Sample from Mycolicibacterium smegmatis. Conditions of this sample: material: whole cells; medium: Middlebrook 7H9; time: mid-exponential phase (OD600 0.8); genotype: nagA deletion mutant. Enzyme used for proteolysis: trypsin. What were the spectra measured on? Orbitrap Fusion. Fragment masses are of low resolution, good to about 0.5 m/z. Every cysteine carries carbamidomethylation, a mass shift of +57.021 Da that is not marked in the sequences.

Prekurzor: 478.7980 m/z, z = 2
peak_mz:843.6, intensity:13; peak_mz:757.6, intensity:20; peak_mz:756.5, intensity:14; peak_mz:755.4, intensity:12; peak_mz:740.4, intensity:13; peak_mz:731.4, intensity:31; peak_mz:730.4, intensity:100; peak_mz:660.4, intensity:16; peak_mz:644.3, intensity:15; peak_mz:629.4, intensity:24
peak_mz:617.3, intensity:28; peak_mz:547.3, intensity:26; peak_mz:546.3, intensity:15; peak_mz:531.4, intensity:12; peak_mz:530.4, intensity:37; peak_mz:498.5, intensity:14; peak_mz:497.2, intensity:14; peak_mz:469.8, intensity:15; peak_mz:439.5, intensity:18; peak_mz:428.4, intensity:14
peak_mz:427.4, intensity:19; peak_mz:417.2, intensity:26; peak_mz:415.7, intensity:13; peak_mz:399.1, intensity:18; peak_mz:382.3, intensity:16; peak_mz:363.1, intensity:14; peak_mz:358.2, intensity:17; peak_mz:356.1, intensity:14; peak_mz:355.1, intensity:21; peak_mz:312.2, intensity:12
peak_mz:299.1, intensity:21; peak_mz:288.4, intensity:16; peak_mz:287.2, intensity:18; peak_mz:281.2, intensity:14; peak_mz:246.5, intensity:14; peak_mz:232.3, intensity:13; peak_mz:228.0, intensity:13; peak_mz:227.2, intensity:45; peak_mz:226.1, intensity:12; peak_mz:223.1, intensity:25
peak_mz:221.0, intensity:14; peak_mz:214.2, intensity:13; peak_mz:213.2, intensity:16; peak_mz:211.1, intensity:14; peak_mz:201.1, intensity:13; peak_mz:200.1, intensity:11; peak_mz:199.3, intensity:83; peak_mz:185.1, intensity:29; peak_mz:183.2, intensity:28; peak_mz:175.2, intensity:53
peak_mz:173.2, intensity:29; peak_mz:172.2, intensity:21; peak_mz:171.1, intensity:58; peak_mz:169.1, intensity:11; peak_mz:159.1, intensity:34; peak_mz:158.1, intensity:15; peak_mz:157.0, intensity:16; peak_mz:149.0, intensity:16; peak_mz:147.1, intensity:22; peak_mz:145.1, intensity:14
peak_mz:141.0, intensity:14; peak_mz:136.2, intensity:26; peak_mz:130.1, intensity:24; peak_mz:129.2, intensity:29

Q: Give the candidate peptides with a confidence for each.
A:
  ILTVLQGGR [99%]

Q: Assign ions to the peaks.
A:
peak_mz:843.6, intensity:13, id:y8; peak_mz:757.6, intensity:20, id:?; peak_mz:756.5, intensity:14, id:?; peak_mz:755.4, intensity:12, id:?; peak_mz:740.4, intensity:13, id:?; peak_mz:731.4, intensity:31, id:y7 isotope; peak_mz:730.4, intensity:100, id:y7; peak_mz:660.4, intensity:16, id:?; peak_mz:644.3, intensity:15, id:?; peak_mz:629.4, intensity:24, id:y6
peak_mz:617.3, intensity:28, id:?; peak_mz:547.3, intensity:26, id:?; peak_mz:546.3, intensity:15, id:?; peak_mz:531.4, intensity:12, id:y5 isotope; peak_mz:530.4, intensity:37, id:y5; peak_mz:498.5, intensity:14, id:?; peak_mz:497.2, intensity:14, id:?; peak_mz:469.8, intensity:15, id:precursor-H2O 2+; peak_mz:439.5, intensity:18, id:?; peak_mz:428.4, intensity:14, id:?
peak_mz:427.4, intensity:19, id:b4; peak_mz:417.2, intensity:26, id:y4; peak_mz:415.7, intensity:13, id:?; peak_mz:399.1, intensity:18, id:?; peak_mz:382.3, intensity:16, id:?; peak_mz:363.1, intensity:14, id:?; peak_mz:358.2, intensity:17, id:?; peak_mz:356.1, intensity:14, id:?; peak_mz:355.1, intensity:21, id:?; peak_mz:312.2, intensity:12, id:?
peak_mz:299.1, intensity:21, id:?; peak_mz:288.4, intensity:16, id:?; peak_mz:287.2, intensity:18, id:?; peak_mz:281.2, intensity:14, id:?; peak_mz:246.5, intensity:14, id:?; peak_mz:232.3, intensity:13, id:y2; peak_mz:228.0, intensity:13, id:?; peak_mz:227.2, intensity:45, id:b2; peak_mz:226.1, intensity:12, id:?; peak_mz:223.1, intensity:25, id:?
peak_mz:221.0, intensity:14, id:?; peak_mz:214.2, intensity:13, id:?; peak_mz:213.2, intensity:16, id:?; peak_mz:211.1, intensity:14, id:?; peak_mz:201.1, intensity:13, id:?; peak_mz:200.1, intensity:11, id:?; peak_mz:199.3, intensity:83, id:a2; peak_mz:185.1, intensity:29, id:?; peak_mz:183.2, intensity:28, id:?; peak_mz:175.2, intensity:53, id:y1
peak_mz:173.2, intensity:29, id:?; peak_mz:172.2, intensity:21, id:?; peak_mz:171.1, intensity:58, id:?; peak_mz:169.1, intensity:11, id:?; peak_mz:159.1, intensity:34, id:?; peak_mz:158.1, intensity:15, id:?; peak_mz:157.0, intensity:16, id:?; peak_mz:149.0, intensity:16, id:?; peak_mz:147.1, intensity:22, id:?; peak_mz:145.1, intensity:14, id:?
peak_mz:141.0, intensity:14, id:?; peak_mz:136.2, intensity:26, id:?; peak_mz:130.1, intensity:24, id:?; peak_mz:129.2, intensity:29, id:?

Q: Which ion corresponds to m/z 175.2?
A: m/z 175.2 is assigned as y1, that is, the last residue (R), charge 1+.

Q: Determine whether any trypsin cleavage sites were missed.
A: None were missed.